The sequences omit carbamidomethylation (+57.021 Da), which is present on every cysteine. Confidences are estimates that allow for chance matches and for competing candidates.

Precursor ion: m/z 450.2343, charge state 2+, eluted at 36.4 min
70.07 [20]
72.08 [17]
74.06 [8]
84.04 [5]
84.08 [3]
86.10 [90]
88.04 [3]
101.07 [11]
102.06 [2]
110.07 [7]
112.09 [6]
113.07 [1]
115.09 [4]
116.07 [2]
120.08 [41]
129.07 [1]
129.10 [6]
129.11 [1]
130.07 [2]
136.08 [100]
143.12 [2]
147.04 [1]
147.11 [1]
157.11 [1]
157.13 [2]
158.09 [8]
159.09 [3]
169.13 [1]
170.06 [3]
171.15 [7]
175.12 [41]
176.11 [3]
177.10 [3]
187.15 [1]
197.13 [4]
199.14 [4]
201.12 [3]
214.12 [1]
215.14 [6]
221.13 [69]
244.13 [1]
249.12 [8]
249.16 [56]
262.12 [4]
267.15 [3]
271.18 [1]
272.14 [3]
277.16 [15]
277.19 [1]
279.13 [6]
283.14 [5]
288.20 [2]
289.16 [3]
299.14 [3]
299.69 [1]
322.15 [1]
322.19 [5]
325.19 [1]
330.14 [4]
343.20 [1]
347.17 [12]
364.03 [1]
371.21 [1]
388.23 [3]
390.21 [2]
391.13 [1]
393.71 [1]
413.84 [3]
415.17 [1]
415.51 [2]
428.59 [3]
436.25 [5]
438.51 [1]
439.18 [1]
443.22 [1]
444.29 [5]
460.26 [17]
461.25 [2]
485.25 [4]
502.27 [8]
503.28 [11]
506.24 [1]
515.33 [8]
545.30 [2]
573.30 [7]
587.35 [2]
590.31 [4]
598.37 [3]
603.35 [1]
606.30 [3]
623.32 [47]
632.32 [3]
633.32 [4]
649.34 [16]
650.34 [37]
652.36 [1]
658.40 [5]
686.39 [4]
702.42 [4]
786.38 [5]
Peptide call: LYYLGDR
Confidence: near certain
Modifications: none
Elemental formula: C42H62N10O12
Calculated mass: 898.4549 Da
Share of listed intensity explained: 47%
Cleavages seen: 5 of 6
Species: Frankia alni
Precursor neutral mass: 898.454 Da
Stretches of unproven order: G5-D6
Fragment annotation: 86.10 (immonium L/I), 88.04 (immonium D), 112.09 (immonium R-NH3), 129.11 (immonium R), 136.08 (immonium Y), 157.11 (y1-H2O), 158.09 (y1-NH3), 175.12 (y1), 249.16 (a2), 272.14 (y2-H2O), 277.16 (b2), 330.14 (y3-NH3), 347.17 (y3), 443.22 (y4-NH3), 460.26 (y4), 623.32 (y5), 786.38 (y6)

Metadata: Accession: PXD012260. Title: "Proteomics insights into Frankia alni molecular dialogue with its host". Sample species: Frankia alni ACN14a. The protease here was trypsin. Recorded on Q Exactive.